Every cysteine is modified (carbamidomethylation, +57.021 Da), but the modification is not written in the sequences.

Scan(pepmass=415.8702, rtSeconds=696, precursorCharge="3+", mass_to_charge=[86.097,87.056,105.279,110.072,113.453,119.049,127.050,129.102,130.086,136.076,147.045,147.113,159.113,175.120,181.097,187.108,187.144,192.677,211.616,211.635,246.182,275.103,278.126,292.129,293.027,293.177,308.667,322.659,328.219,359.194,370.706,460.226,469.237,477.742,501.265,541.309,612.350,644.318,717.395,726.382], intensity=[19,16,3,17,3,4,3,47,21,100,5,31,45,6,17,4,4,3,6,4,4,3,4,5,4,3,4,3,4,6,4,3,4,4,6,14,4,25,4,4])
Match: YQGGNNAGHTVK [firm, 99%]
Molecular formula: C52H80N18O18
Calculated monoisotopic mass: 1244.5898 Da
Error: -0.8 ppm
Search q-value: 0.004
Observed mass: 1244.589 Da
Residues whose order the peaks leave open: Y1-Q2, G3-N5, G8-T10
Labelled peaks:
immonium N 87.056
immonium H 110.072
y1-H2O 129.102
y1-NH3 130.086
immonium Y 136.076
y1 147.113
y2 246.182
b2-NH3 275.103
b2 292.129
y10²⁺ 477.742
y5 541.309
y6 612.350
y7 726.382

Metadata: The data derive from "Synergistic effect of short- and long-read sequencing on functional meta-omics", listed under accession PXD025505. Experimental condition: organism: human gut metagenome; material: feces; clinical group: healthy; extract: protein fraction from sequential DNA/RNA/protein extraction, in-gel tryptic digest. Protein digestion was performed with trypsin. Source instrument: Q Exactive HF.